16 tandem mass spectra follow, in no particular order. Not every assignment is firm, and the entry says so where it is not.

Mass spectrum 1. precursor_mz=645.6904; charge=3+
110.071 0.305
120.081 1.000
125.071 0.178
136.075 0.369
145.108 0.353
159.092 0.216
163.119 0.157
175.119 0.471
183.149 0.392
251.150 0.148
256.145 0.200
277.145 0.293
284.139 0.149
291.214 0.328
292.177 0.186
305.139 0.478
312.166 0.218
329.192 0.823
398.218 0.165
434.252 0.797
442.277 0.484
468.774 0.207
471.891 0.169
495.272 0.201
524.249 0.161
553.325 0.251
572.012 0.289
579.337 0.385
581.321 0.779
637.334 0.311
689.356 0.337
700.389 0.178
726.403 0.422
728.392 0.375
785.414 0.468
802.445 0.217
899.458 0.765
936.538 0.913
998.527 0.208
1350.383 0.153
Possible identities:
* [iTRAQ4plex]-FAAFFGNVPIFHIPGR selected as M+1 - confident
Modified residues: an iTRAQ 4-plex tag on the N-terminus | Bond coverage: 12 of 15 | Residues the ladder does not order: P9-I10, P14-G15
Ion assignments:
ion	m/z
imm. H	110.071
imm. F	120.081
whole tag	145.108
y1	175.119
int. HI	251.150
b1	292.177
y3-17	312.166
y3	329.192
int. IFH	398.218
b3	434.252
y4	442.277
y8(2+)	468.774
int. PIFH	495.272
a4	553.325
y5	579.337
b4	581.321
a5	700.389
y6	726.403
b5	728.392
b6	785.414
b7	899.458
y8	936.538
b8	998.527

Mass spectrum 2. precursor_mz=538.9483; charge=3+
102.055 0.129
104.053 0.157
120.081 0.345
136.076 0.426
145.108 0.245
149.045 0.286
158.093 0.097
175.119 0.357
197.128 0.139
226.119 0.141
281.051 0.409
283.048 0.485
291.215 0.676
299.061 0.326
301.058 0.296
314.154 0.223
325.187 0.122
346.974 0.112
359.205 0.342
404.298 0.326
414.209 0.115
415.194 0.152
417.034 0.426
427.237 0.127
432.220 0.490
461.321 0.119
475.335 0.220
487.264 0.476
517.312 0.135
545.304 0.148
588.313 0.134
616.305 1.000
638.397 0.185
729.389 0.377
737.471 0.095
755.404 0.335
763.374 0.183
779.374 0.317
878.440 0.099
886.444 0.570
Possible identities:
* [iTRAQ4plex]-VDQEIMN[Ammonia-loss]IIQER - leaning
Ion assignments:
ion	m/z
imm. E	102.055
imm. M	104.053
whole tag	145.108
y1-17	158.093
y1	175.119
b2	359.205
y3-18	414.209
y3-17	415.194
y3	432.220
b3	487.264
y4	545.304
a4	588.313
b4	616.305
b5	729.389
y6	755.404
y7	886.444

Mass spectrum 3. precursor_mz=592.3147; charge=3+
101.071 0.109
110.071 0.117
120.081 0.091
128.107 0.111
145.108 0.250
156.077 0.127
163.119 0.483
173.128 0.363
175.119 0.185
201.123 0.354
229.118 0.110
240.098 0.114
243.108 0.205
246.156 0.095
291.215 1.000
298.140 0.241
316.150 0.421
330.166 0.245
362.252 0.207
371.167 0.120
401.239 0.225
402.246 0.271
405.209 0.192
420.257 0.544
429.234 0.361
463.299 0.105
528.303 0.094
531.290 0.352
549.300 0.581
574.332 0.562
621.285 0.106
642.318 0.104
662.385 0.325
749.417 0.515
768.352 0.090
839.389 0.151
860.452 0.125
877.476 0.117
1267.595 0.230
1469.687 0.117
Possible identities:
* VTDLVNQQQSLEEK[iTRAQ4plex] - confident
Modified residues: an iTRAQ 4-plex tag on K14 | Precursor mass error: -0.4 ppm | Bond coverage: 10 of 13 | Source protein: Outer dense fiber protein 2 (Odf2, A3KGV1) | Residues the ladder does not order: V1-T2, N6-Q8
Ion assignments:
ion	m/z
imm. Q	101.071
whole tag	145.108
a2	173.128
b2	201.123
int. DL	229.118
int. NQ	243.108
y1	291.215
b3-18	298.140
b3	316.150
int. TDL	330.166
int. NQQ	371.167
a4	401.239
y2-18	402.246
y2	420.257
b4	429.234
b5	528.303
y3-18	531.290
y3	549.300
y4	662.385
y5	749.417
y6-17	860.452
y6	877.476

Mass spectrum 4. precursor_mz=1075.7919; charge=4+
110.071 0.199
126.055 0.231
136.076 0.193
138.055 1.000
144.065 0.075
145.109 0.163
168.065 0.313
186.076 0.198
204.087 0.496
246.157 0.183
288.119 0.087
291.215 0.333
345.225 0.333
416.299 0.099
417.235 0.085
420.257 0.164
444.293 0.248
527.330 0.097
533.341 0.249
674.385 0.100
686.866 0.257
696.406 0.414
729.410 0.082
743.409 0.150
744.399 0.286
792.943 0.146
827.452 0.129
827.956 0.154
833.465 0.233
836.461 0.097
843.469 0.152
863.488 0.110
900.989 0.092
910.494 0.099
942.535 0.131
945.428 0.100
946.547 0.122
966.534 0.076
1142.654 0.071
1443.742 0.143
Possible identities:
* [iTRAQ4plex]-RLGK[iTRAQ4plex]PEDC[Carbamidomethyl]AGIVSFLC[Carbamidomethyl]SEDASYIN[Deamidated]GETVVVGGGTPSRL - fairly confident
Modified residues: an iTRAQ 4-plex tag on the N-terminus, an iTRAQ 4-plex tag on K4, carbamidomethylation on C8, carbamidomethylation on C16 and deamidation on N24 | Precursor mass error: -0.2 ppm | Bond coverage: 10 of 37 | Source protein: Dehydrogenase/reductase SDR family member 4 (Dhrs4, Q99LB2) | Residues the ladder does not order: R1-G10, F14-L15, C16-I23, N24-E26, T27-V28, G31-L38
Ion assignments:
ion	m/z
imm. Y	136.076
whole tag	145.109
int. GET	288.119
b10(2+)	686.866
b11(2+)	743.409
y8	744.399
b12(2+)	792.943
b13-18(2+)	827.452
b13-18(2+) iso1	827.956
b13(2+)	836.461
y9	843.469
b14-18(2+)	900.989
y10	942.535
b15(2+)	966.534
y12	1142.654
y15	1443.742

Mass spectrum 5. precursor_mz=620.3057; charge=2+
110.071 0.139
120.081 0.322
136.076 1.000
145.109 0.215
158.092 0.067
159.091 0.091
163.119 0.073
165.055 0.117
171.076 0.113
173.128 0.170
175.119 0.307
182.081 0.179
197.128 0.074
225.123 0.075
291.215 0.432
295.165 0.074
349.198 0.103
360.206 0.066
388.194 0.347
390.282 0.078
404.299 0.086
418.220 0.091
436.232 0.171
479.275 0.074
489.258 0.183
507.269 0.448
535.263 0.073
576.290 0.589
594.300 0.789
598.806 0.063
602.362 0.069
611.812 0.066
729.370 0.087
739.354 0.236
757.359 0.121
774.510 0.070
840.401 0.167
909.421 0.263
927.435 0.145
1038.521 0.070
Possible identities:
* [iTRAQ4plex]-GFSASYTSIY - confident
Modified residues: an iTRAQ 4-plex tag on the N-terminus | Precursor mass error: +2.2 ppm | Bond coverage: 7 of 9 | Source protein: CUB and zona pellucida-like domain-containing protein 1 (Cuzd1, P70412) | Termini: one end was not made by the enzyme | Residues the ladder does not order: G1-F2, T7-S8
Ion assignments:
ion	m/z
imm. F	120.081
imm. Y	136.076
whole tag	145.109
y1	182.081
y2	295.165
b2	349.198
b3-18	418.220
b3	436.232
a4	479.275
b4-18	489.258
b4	507.269
b5-18	576.290
b5	594.300
a6	729.370
b6-18	739.354
b6	757.359
b7-18	840.401
b8-18	927.435

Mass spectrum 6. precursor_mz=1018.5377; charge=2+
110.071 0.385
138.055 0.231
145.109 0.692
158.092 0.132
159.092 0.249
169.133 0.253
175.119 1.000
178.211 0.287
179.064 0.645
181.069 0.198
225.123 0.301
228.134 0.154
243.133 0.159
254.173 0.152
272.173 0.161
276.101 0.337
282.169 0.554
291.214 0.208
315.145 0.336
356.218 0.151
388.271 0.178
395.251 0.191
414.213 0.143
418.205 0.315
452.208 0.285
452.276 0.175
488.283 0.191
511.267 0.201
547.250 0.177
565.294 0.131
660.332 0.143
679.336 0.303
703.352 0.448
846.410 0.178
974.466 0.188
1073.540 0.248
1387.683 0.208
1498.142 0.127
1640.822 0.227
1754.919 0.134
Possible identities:
* [iTRAQ4plex]-HLGPVWQVQWIEQDR selected as M+1 - confident
Modified residues: an iTRAQ 4-plex tag on the N-terminus | Bond coverage: 11 of 14 | Source protein: Dynein axonemal intermediate chain 4 (Dnai4, E9PYY5) | Residues the ladder does not order: P4-V5, W6-Q7, Q13-D14
Ion assignments:
ion	m/z
imm. H	110.071
whole tag	145.109
y1-17	158.092
imm. W	159.092
y1	175.119
int. IE-18	225.123
int. QV	228.134
int. IE	243.133
a1	254.173
b1	282.169
int. WQ	315.145
b2	395.251
int. VWQ	414.213
y3	418.205
b3	452.276
int. PVWQ	511.267
y4	547.250
y5	660.332
y6	846.410
y7	974.466
y8	1073.540
y10	1387.683
y13	1640.822

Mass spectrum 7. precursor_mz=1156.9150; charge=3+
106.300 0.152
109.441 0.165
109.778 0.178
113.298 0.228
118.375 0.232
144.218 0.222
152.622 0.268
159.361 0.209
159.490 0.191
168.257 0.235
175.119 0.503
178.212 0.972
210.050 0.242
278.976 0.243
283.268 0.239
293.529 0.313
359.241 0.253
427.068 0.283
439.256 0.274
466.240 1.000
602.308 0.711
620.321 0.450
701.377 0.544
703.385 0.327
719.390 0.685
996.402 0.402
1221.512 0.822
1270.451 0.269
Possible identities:
* [iTRAQ4plex]-TIC[Carbamidomethyl]TVPIIDVISGNTYEIIPQGGGDEDGYAR selected as M+1 - tentative
Ion assignments:
ion	m/z
y1	175.119
b2	359.241
int. PIID	439.256
y4	466.240
b4-18	602.308
b4	620.321
b5-18	701.377
b5	719.390
y10	996.402
y12	1221.512

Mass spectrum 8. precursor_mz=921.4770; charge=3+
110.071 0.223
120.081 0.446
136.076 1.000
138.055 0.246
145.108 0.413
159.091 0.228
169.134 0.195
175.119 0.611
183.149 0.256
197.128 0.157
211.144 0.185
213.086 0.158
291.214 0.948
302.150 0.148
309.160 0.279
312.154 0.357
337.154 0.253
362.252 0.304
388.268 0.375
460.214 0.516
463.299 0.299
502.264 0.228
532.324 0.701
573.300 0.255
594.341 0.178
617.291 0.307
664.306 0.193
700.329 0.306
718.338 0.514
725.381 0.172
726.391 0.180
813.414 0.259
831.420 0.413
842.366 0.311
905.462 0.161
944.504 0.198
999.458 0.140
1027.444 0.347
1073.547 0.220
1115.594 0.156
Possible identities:
* [iTRAQ4plex]-LEDDTILEYPVDVQNNQVPFLR selected as M+1 - fairly confident
Modified residues: an iTRAQ 4-plex tag on the N-terminus | Bond coverage: 9 of 21 | Source protein: Unconventional myosin-Vb (Myo5b, P21271) | Residues the ladder does not order: L1-D3, Y9-V13, Q14-V18, P19-L21
Ion assignments:
ion	m/z
imm. F	120.081
imm. Y	136.076
whole tag	145.108
int. PV-28	169.134
y1	175.119
int. PV	197.128
int. PVD	312.154
b3	502.264
y4	532.324
b4	617.291
b5-18	700.329
b5	718.338
b6-18	813.414
b6	831.420
b7	944.504
b8	1073.547
y9	1115.594

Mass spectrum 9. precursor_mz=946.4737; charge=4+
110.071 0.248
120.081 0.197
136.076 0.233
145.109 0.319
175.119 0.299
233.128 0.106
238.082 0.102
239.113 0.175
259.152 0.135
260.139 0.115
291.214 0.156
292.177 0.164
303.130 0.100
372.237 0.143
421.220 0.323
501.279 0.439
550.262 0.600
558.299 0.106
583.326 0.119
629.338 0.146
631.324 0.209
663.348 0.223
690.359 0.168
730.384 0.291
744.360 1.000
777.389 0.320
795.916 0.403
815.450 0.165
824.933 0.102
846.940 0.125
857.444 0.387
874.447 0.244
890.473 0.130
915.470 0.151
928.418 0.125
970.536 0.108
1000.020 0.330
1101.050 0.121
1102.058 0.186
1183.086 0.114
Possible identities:
* [iTRAQ4plex]-NLEGADILSNTFYSN[Deamidated]GLHTPYETTIRPTASQAR - tentative
Ion assignments:
ion	m/z
imm. H	110.071
imm. F	120.081
imm. Y	136.076
whole tag	145.109
y1	175.119
int. HT	239.113
b1	259.152
int. SNT	303.130
b2	372.237
b3	501.279
b4	558.299
b5	629.338
y7	730.384
b6	744.360
y14(2+)	795.916
b7	857.444
b8	970.536
y18(2+)	1000.020
y20(2+)	1101.050

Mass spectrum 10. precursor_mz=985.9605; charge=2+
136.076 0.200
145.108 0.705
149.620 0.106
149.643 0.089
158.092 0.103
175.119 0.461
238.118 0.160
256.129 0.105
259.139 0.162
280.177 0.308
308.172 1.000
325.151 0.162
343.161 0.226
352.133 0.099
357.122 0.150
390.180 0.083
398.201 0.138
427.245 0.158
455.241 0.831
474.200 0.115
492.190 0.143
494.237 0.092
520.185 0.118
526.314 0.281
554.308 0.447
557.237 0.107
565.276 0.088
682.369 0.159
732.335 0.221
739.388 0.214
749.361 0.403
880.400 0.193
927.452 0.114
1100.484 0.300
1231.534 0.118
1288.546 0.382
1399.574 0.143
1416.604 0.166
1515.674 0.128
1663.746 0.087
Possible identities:
* [iTRAQ4plex]-YFVQGMGYMPSASMTR selected as M+1 - confident
Modified residues: an iTRAQ 4-plex tag on the N-terminus | Bond coverage: 12 of 15 | Source protein: Protein NDRG1 (Ndrg1, Q62433) | Residues the ladder does not order: P10-S11, S13-T15
Ion assignments:
ion	m/z
imm. Y	136.076
whole tag	145.108
y1-17	158.092
y1	175.119
int. PSA-18	238.118
int. PSA	256.129
y2-17	259.139
a1	280.177
b1	308.172
int. PSAS	343.161
int. MGY	352.133
y3-17	390.180
a2	427.245
b2	455.241
int. PSASM	474.200
y4	494.237
a3	526.314
b3	554.308
y5	565.276
b4	682.369
y7-17	732.335
b5	739.388
y7	749.361
y8	880.400
b7	927.452
y10	1100.484
y11	1231.534
y12	1288.546
y13-17	1399.574
y13	1416.604
y14	1515.674

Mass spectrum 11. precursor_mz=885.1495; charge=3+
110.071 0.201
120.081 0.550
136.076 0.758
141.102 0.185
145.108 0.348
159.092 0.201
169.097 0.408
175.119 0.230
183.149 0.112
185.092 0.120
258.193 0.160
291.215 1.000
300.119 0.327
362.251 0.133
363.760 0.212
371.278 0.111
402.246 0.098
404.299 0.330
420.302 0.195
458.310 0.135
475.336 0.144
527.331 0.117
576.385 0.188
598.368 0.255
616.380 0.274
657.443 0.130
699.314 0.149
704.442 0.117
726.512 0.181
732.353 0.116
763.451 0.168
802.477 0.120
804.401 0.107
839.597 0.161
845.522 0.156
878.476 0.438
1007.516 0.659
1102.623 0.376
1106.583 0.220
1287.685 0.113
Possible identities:
* [iTRAQ4plex]-LLSSAFDEVYPALPSDVQTAIK[iTRAQ4plex] selected as M+1 - confident
Modified residues: an iTRAQ 4-plex tag on the N-terminus and an iTRAQ 4-plex tag on K22 | Bond coverage: 14 of 21 | Source protein: Importin-5 (Ipo5, Q8BKC5) | Residues the ladder does not order: S4-A5, Y10-L13, P14-V17
Ion assignments:
ion	m/z
imm. F	120.081
imm. Y	136.076
int. PA-28	141.102
whole tag	145.108
int. PA	169.097
int. PS	185.092
b1	258.193
y1	291.215
int. PSD	300.119
b2	371.278
y2	404.299
b3	458.310
y3	475.336
b4-18	527.331
y4	576.385
b5-18	598.368
b5	616.380
y5	704.442
b6	763.451
b7	878.476
b8	1007.516
y9	1102.623
b9	1106.583

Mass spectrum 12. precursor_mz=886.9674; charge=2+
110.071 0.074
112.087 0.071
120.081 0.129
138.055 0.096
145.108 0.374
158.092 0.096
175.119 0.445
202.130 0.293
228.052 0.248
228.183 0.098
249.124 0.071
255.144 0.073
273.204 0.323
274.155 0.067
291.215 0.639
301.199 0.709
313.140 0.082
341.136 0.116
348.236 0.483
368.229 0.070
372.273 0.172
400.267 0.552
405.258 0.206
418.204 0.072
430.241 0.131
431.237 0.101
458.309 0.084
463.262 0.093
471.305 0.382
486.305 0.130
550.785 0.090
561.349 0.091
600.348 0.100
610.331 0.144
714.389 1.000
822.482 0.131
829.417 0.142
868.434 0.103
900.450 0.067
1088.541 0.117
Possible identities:
* [iTRAQ4plex]-GVVAVDSTAN[Deamidated]GGPALGSR - confident
Modified residues: an iTRAQ 4-plex tag on the N-terminus and deamidation on N10 | Precursor mass error: +0.9 ppm | Bond coverage: 10 of 17 | Source protein: Amino acid transporter (Slc1a5, Q5U647) | Residues the ladder does not order: V5-D6, S7-T8, P13-S17
Ion assignments:
ion	m/z
imm. R-17	112.087
whole tag	145.108
y1-17	158.092
y1	175.119
b1	202.130
a2	273.204
b2	301.199
a3	372.273
b3	400.267
b4	471.305
y6	600.348
y8	714.389
y9	829.417
y10	900.450
y12	1088.541

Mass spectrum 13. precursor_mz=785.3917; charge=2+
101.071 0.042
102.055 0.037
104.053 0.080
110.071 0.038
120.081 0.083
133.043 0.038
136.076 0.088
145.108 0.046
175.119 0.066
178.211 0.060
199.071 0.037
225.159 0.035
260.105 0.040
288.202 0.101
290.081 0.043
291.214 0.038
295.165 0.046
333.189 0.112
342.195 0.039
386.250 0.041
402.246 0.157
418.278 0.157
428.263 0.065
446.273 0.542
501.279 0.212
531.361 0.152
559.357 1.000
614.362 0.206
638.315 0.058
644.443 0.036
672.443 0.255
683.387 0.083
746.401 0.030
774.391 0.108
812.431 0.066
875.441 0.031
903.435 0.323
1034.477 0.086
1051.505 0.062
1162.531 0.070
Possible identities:
* [iTRAQ4plex]-LQDLC[Carbamidomethyl]EMQLLY - confident
Modified residues: an iTRAQ 4-plex tag on the N-terminus and carbamidomethylation on C5 | Precursor mass error: -0.8 ppm | Bond coverage: 8 of 10 | Source protein: Coiled-coil domain-containing protein 136 (Ccdc136, Q3TVA9) | Termini: one end was not made by the enzyme | Residues the ladder does not order: L1-Q2, L10-Y11
Ion assignments:
ion	m/z
imm. Q	101.071
imm. E	102.055
imm. M	104.053
imm. C(cam)	133.043
imm. Y	136.076
whole tag	145.108
y2	295.165
b2	386.250
b3	501.279
b4	614.362
a5	746.401
b5	774.391
a6	875.441
b6	903.435
b7	1034.477
y8-18	1051.505
b8	1162.531

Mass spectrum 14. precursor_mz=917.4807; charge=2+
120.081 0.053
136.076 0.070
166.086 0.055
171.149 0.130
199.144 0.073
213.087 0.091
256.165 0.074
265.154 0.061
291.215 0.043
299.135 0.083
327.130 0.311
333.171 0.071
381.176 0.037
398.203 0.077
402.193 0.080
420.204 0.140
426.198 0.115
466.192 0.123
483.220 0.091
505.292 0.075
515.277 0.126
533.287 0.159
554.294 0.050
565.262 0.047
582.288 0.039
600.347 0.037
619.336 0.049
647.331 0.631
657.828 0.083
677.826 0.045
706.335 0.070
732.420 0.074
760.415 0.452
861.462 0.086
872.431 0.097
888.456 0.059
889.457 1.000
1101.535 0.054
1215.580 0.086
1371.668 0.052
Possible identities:
* [iTRAQ4plex]-GMSLNLEPDNVGVVVF - confident
Modified residues: an iTRAQ 4-plex tag on the N-terminus | Precursor mass error: +0.2 ppm | Bond coverage: 11 of 15 | Source protein: ATP synthase F(1) complex subunit alpha, mitochondrial (Atp5f1a, Q03265) | Termini: one end was not made by the enzyme | Residues the ladder does not order: G1-M2, P8-D9, V11-G12
Ion assignments:
ion	m/z
imm. F	120.081
y1	166.086
int. VV-28	171.149
int. VV	199.144
int. PD	213.087
int. VGV	256.165
y2	265.154
int. PDN	327.130
b2	333.171
b3-18	402.193
b3	420.204
int. PDNV	426.198
int. PDNVG	483.220
a4	505.292
b4-18	515.277
b4	533.287
int. PDNVGV	582.288
a5	619.336
b5	647.331
a6	732.420
b6	760.415
a7	861.462
b7-17	872.431
b7	889.457
b9	1101.535
b10	1215.580
b12	1371.668

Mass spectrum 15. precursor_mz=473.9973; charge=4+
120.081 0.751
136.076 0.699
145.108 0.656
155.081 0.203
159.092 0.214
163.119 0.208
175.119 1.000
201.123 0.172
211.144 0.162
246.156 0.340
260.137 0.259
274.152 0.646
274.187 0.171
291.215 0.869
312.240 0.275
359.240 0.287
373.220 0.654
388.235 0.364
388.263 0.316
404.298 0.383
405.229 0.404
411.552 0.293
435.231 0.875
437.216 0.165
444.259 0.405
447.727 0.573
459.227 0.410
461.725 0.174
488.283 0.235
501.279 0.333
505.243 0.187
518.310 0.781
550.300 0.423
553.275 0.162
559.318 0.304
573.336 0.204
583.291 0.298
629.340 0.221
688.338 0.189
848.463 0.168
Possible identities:
* [iTRAQ4plex]-EVAGQVGVPLQDLMVR with a calcium ion in place of two protons (+37.947 Da); the site is not settled - fairly confident
Ion assignments:
ion	m/z
whole tag	145.108
y1	175.119
a1	246.156
b1	274.152
y2	274.187
b2	373.220
y3	405.229
b3	444.259
b4	501.279
y8(2+)	505.243
y4	518.310
y10(2+)	583.291
b5	629.340
y12-17(2+)	688.338

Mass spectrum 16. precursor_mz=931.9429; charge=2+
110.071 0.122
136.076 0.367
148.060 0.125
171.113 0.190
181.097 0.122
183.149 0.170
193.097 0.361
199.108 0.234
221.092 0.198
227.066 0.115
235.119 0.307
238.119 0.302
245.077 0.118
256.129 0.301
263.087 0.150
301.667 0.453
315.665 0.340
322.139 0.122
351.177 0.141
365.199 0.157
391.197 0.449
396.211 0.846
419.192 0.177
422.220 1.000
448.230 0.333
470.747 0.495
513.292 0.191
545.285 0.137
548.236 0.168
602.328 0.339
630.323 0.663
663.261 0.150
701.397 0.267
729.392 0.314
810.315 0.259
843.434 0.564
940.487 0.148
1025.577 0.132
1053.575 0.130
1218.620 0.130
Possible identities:
* [iTRAQ4plex]-HNPHVNPLPTGYEDE - confident
Modified residues: an iTRAQ 4-plex tag on the N-terminus | Precursor mass error: -0.2 ppm | Bond coverage: 8 of 14 | Source protein: Cytochrome c oxidase subunit 6A1, mitochondrial (Cox6a1, P43024) | Termini: one end was not made by the enzyme | Residues the ladder does not order: H1-N2, P3-H4, P9-E13
Ion assignments:
ion	m/z
imm. H	110.071
imm. Y	136.076
y1	148.060
int. PTG-18	238.119
y2-18	245.077
int. PTG	256.129
y2	263.087
int. TGY	322.139
int. HVN	351.177
b2	396.211
int. PTGY	419.192
int. NPHV	448.230
b7(2+)	470.747
int. PHVNP	545.285
int. PTGYE	548.236
a4	602.328
b4	630.323
int. PTGYED	663.261
a5	701.397
b5	729.392
y7	810.315
b6	843.434
b7	940.487
a8	1025.577
b8	1053.575

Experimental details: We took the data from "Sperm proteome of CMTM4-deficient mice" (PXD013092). The sample is from Mus musculus. Experimental condition: material: sperm; itraq mix: Cmtm4 knockout and wild type. The peptides result from digestion with trypsin. The measurements were made on Q Exactive.